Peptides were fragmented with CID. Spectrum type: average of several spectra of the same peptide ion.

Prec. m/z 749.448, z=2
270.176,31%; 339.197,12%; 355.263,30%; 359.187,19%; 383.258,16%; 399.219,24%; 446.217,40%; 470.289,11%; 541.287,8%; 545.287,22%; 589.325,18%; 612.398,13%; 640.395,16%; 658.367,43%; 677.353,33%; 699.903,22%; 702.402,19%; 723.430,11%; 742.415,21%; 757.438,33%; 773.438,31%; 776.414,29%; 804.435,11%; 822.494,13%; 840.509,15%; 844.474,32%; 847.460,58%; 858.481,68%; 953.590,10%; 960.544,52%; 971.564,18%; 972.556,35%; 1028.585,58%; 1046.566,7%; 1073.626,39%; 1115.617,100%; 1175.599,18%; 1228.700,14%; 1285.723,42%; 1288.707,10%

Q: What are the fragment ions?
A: b3 (270.176), a4 (355.263), y3 (359.187), b4 (383.258), y4 (446.217), b5 (470.289), y5 (545.287), a7 (612.398), b7 (640.395), y6 (658.367), y14++ (699.903), b8-H2O (723.430), y7 (757.438), b9-H2O (822.494), b9 (840.509), y8 (858.481), b10 (953.590), y9 (971.564), y10 (1028.585), y11 (1115.617), y12 (1228.700), y13 (1285.723)

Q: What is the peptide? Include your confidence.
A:
1. VLGLSGLTVIVSPDK [99%]